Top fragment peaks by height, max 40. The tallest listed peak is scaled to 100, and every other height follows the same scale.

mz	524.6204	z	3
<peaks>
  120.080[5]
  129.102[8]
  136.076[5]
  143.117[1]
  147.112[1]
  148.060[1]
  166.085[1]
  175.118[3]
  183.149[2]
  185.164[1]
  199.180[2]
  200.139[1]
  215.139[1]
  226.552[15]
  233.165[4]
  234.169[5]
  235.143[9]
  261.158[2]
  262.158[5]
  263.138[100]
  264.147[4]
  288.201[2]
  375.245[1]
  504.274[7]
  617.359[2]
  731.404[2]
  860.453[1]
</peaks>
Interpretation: LKMPIEENISELR - toss-up, 45% / LKMPLEENISELR - toss-up, 45%
The I/L forms fit the peaks equally well.
Fragment annotation (top candidate): 175.12 y1 +R | 288.20 y2 +L | 504.27 y4 +SE | 617.36 y5 +I | 731.40 y6 +N

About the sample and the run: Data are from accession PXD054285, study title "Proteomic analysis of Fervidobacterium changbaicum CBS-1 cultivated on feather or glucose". Sampled organism(s): Fervidobacterium changbaicum. Sample conditions: strain: CBS-1; genome: CP026721. Protease for the digest: trypsin. Acquired on Orbitrap Exploris 480.